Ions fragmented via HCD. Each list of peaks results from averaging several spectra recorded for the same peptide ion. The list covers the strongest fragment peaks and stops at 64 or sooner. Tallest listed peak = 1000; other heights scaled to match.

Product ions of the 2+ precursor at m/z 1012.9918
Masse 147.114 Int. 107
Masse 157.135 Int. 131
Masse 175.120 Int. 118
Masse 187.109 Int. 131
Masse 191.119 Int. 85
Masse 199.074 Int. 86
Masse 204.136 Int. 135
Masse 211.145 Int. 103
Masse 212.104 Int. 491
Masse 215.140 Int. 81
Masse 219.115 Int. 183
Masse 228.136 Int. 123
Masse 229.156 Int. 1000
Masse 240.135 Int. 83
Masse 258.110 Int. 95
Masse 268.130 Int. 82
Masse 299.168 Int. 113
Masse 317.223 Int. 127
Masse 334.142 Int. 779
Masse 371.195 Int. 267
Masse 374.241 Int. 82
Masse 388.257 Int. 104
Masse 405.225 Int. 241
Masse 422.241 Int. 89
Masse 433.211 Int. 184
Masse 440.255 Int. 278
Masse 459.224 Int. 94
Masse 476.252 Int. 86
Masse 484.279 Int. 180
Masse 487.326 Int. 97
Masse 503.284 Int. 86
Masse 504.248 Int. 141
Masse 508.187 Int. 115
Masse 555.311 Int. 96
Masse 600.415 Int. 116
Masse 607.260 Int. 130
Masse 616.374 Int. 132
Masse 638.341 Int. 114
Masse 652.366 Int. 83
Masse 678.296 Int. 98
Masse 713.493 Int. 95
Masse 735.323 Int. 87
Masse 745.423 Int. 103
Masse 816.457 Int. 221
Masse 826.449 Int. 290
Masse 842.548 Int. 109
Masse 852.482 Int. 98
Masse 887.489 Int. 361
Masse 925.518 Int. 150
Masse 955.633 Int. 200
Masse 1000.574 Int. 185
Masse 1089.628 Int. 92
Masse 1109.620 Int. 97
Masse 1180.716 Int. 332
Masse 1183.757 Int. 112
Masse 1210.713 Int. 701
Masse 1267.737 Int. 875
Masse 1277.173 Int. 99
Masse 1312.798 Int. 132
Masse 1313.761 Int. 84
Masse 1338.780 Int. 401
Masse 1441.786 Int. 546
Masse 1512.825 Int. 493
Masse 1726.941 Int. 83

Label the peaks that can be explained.
147.114 -> y1+; 187.109 -> y2-NH3+; 191.119 -> a2+; 204.136 -> y2+; 219.115 -> b2+; 317.223 -> y3+; 334.142 -> b3+; 388.257 -> y4+; 433.211 -> b4+; 476.252 -> a5+; 503.284 -> y5+; 504.248 -> b5+; 616.374 -> y6+; 745.423 -> y7+; 816.457 -> y8+; 887.489 -> y9+; 1000.574 -> y10+; 1210.713 -> y12+; 1267.737 -> y13+; 1338.780 -> y14+

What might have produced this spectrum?
FADVAC[+79.9663]AGPLLAAELDALGK (99%)